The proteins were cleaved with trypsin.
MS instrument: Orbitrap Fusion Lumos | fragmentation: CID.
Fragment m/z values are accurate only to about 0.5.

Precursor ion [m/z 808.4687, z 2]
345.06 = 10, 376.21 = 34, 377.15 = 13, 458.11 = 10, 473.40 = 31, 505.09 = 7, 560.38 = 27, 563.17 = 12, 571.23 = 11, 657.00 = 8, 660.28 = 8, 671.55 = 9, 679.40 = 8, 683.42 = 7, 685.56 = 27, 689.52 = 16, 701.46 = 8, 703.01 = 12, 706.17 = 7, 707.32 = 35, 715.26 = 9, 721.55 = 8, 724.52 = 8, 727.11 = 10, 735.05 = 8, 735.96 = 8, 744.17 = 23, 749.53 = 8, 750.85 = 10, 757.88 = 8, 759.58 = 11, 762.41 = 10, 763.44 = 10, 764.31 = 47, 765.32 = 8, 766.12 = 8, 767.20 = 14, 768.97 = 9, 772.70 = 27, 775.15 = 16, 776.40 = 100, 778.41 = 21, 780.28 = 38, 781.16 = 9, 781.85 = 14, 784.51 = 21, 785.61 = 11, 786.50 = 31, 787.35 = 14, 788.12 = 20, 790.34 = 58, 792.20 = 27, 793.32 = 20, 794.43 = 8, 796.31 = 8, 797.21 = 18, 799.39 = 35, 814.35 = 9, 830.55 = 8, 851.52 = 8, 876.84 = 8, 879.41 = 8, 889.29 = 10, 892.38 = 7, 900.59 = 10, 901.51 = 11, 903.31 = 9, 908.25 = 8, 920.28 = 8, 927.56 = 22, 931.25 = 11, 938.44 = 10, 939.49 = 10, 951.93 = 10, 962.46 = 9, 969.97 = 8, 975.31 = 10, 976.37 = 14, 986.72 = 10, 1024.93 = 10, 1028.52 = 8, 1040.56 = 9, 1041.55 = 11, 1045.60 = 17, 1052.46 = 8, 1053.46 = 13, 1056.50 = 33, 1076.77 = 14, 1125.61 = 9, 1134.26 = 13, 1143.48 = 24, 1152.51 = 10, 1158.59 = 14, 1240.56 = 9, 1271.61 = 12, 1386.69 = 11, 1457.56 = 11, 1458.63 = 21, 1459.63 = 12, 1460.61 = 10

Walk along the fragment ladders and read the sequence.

Taking the precursor at m/z 808.4687 with its charge of 2+, we get a neutral mass of 1614.923 Da.

y fragments, read from the C-terminus, starting with one water and one proton (19.018):
y1 376.21: +357.19 = K(+229.16)
y2 473.40: +97.19 = P
y3 560.38: +86.98 = S
y4 689.52: +129.14 = E
y(n) 1045.60: +356.08 = an unread stretch
y(n) 1158.59: +112.99 = L/I
y(n) 1271.61: +113.02 = L/I
What remains between the final y ion and the whole peptide (MH+)? 344.32 = D with the terminal +229.16

For the b series, read from the N-terminus and start from a proton (1.007):
b1 345.06: +344.05 = D with the terminal +229.16
b2 458.11: +113.05 = L/I
b4 685.56: +227.45 = possibly A + R, or L/I + N, or Q + V (order not shown)
b5 814.35: +128.79 = E
b6 927.56: +113.21 = L/I
b7 1056.50: +128.94 = E
b8 1143.48: +86.98 = S
b9 1240.56: +97.08 = P
Subtracting water and the last b ion from MH+: 357.36 = K(+229.16)

Given the precursor mass, the b ion at 685.56 and the y ion at 1045.60 break bonds that are 114.22 apart: N

The matched sequence, (tmt)-DLLNELESPK(tmt), has a theoretical mass of 1614.923 Da. The ladders do not distinguish L from I.

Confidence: very strong, 99%
Peak annotations:
y1: 376.21
y2: 473.40
y3: 560.38
y4: 689.52
y7: 1045.60
y8: 1158.59
y9: 1271.61
b1: 345.06
b2: 458.11
b4: 685.56
b5: 814.35
b6: 927.56
b7: 1056.50
b8: 1143.48
b9: 1240.56
y5-H2O: 784.51
b8-H2O: 1125.61
precursor-H2O²⁺: 799.39
y1 isotope: 377.15
y5-H2O isotope: 785.61